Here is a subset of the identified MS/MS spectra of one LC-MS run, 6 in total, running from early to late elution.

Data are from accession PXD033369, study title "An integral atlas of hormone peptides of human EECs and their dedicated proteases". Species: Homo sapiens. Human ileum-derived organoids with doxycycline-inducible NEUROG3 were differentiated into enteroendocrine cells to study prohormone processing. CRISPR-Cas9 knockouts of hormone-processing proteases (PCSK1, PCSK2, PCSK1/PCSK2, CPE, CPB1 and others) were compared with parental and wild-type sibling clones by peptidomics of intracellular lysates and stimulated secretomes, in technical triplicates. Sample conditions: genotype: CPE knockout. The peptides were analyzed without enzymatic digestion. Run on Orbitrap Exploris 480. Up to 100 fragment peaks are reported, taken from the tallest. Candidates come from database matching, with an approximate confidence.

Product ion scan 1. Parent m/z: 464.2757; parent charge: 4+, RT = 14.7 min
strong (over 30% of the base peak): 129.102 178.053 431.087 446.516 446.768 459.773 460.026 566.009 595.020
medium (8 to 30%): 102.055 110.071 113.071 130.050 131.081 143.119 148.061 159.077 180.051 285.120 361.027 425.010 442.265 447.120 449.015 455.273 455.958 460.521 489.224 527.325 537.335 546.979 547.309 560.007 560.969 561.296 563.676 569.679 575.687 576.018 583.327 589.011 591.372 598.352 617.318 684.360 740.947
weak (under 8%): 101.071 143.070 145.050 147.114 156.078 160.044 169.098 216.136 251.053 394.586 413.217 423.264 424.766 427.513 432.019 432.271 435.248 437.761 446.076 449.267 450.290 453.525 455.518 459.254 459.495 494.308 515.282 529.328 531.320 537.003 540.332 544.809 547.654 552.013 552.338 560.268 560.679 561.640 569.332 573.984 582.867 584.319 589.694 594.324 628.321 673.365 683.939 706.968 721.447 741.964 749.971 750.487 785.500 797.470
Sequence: ASSKDAIKKKLTGIKHE (99%)
Fragment matches:
148.06 y1+
285.12 y2+
413.22 y3+
583.33 y5+
684.36 y6+
527.33 y9++
591.37 y10++
394.59 y10+++
432.27 y11+++
455.96 y12+++
740.95 y13++
494.31 y13+++
537.00 y14+++
566.01 y15+++
595.02 y16+++
446.52 y16++++
159.08 b2+
489.22 b5+
560.27 b6+
673.37 b7+
529.33 b10++
721.45 b14++
785.50 b15++
569.68 b16+++
130.05 y1-H2O+
582.87 y10-NH3++
131.08 a2+
459.77 precursor-H2O++++
460.03 precursor-NH3++++
216.14 internal SK
102.06 imm. E
110.07 imm. H
446.77 y16++++ isotope
537.34 y14+++ isotope

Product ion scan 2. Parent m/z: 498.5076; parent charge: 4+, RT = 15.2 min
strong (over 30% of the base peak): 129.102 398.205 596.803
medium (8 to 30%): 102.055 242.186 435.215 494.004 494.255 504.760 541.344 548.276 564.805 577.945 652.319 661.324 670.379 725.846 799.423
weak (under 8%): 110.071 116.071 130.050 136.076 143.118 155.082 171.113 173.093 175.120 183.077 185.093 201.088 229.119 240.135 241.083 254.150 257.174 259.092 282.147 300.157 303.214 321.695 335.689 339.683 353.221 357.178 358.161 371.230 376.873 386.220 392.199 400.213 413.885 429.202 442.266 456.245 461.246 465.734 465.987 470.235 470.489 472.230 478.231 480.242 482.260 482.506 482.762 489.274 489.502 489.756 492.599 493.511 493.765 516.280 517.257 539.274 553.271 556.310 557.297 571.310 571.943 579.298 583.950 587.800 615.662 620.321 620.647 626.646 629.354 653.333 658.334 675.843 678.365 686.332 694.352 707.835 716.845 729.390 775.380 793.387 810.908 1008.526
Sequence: LKEAVEEPSSKDVM(+15.99)EKR (99%)
Fragment matches:
175.12 y1+
303.21 y2+
579.30 y4+
678.37 y5+
339.68 y5++
793.39 y6+
461.25 y7++
1008.53 y8+
504.76 y8++
548.28 y9++
596.80 y10++
398.21 y10+++
661.32 y11++
725.85 y12++
775.38 y13++
517.26 y13+++
810.91 y14++
583.95 y15+++
626.65 y16+++
470.24 y16++++
242.19 b2+
371.23 b3+
442.27 b4+
670.38 b6+
335.69 b6++
799.42 b7+
400.21 b7++
729.39 y6-CH4SO+
516.28 y9-CH4SO++
539.27 y9-H2O++
564.81 y10-CH4SO++
587.80 y10-H2O++
652.32 y11-H2O++
716.85 y12-H2O++
353.22 b3-H2O+
482.51 precursor-CH4SO++++
494.00 precursor-H2O++++
494.26 precursor-NH3++++
143.12 internal AV-CO
171.11 internal AV
173.09 internal EA-CO
183.08 internal EA-H2O
185.09 internal PS
201.09 internal EA
229.12 internal VE
241.08 internal EE-H2O
259.09 internal EE
282.15 internal EAV-H2O
300.16 internal EAV
358.16 internal VEE
102.06 imm. E
470.49 y16++++ isotope

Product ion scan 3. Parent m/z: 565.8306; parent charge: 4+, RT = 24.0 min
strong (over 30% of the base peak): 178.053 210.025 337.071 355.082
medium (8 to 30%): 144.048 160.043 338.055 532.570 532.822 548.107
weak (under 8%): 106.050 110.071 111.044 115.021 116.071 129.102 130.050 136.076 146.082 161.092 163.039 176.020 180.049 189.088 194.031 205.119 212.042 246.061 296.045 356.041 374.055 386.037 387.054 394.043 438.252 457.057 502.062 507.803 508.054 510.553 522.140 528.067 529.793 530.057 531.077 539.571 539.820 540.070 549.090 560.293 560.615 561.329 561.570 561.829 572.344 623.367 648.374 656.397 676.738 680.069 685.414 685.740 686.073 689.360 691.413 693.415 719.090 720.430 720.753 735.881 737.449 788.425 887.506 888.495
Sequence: TSSSRAVVVKKIETRDGKLVS (90%)
Fragment matches:
106.05 y1+
205.12 y2+
438.25 y8++
623.37 y11++
691.41 y19+++
720.43 y20+++
189.09 b2+
689.36 b7+
788.43 b8+
887.51 b9+
572.34 b11++
693.42 b13++
648.37 b18+++
686.07 b19+++
719.09 b20+++
161.09 a2+
561.33 precursor-H2O++++
561.57 precursor-NH3++++

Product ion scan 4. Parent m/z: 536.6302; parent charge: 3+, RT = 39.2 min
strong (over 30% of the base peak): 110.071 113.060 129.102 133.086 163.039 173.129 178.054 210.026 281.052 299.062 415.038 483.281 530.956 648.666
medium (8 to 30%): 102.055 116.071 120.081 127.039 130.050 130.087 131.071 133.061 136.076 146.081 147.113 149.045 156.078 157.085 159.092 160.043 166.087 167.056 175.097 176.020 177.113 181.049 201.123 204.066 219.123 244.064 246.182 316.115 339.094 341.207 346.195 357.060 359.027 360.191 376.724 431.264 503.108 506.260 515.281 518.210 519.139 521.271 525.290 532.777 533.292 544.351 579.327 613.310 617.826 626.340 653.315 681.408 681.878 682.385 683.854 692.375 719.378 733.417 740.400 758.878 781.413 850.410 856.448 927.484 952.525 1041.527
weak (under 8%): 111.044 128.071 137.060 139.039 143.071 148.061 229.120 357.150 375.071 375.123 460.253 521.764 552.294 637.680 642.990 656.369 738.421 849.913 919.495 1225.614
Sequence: KLDEAVAEAHLGKLN (99%)
Fragment matches:
133.06 y1+
431.26 y4+
544.35 y5+
681.41 y6+
341.21 y6++
376.72 y7++
952.53 y9+
626.34 y12++
683.85 y13++
740.40 y14++
656.37 b6+
856.45 b8+
927.48 b9+
532.78 b10++
617.83 b12++
681.88 b13++
738.42 b14++
229.12 y2-NH3+
530.96 precursor-NH3+++
102.06 imm. E
110.07 imm. H
682.39 b13++ isotope
Likely co-fragmented peptide: SIPRAHAWPSPYKDYEVK [z=4] - y1+ 147.11, b2+ 201.12, y2+ 246.18, y5+ 653.32, b7+ 733.42, y6+ 781.41, b8+ 919.50, y8+ 1041.53, y10+ 1225.61

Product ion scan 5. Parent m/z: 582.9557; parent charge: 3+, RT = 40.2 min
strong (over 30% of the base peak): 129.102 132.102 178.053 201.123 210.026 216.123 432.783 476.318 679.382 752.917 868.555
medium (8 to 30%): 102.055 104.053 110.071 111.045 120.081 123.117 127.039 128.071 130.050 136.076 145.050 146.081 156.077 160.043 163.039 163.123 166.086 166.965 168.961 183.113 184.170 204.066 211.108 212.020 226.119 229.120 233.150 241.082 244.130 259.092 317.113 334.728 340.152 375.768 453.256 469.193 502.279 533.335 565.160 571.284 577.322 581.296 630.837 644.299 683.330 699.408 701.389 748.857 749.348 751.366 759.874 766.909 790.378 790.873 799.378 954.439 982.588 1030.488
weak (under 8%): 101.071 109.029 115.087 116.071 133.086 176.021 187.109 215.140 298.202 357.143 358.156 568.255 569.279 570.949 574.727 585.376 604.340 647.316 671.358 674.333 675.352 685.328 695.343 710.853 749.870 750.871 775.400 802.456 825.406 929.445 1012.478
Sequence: EVEEVKEEGPKEMTL (99%)
Fragment matches:
132.10 y1+
233.15 y2+
775.40 y7+
581.30 y10++
630.84 y11++
695.34 y12++
759.87 y13++
229.12 b2+
358.16 b3+
215.14 y2-H2O+
750.87 y13-H2O++
751.37 y13-NH3++
211.11 b2-H2O+
340.15 b3-H2O+
469.19 b4-H2O+
568.26 b5-H2O+
825.41 b7-H2O+
954.44 b8-H2O+
683.33 b12-H2O++
748.86 b13-H2O++
749.35 b13-NH3++
799.38 b14-H2O++
102.06 a1+
201.12 a2+
104.05 imm. M

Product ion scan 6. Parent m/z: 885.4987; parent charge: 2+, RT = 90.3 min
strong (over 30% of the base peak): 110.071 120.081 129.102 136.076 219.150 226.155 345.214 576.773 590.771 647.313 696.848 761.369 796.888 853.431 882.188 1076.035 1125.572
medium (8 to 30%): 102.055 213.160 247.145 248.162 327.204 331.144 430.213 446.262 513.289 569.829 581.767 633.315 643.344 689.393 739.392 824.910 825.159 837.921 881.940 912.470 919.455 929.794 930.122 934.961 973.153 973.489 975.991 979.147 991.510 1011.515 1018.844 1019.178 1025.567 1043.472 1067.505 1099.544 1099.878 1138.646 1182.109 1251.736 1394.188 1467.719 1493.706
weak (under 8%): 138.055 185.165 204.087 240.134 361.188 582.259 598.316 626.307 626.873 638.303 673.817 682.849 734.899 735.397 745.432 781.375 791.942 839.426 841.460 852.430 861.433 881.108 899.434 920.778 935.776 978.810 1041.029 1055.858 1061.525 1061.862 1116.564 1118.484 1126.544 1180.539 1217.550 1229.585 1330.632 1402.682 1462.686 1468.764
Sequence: VAKAEGSPTAILIGC(+57.02)LVA (90%)
Fragment matches:
745.43 y7+
643.34 b7+
1025.57 b11+
513.29 b11++
1138.65 b12+
569.83 b12++
1251.74 b13+
734.90 b15++
102.06 imm. E
735.40 b15++ isotope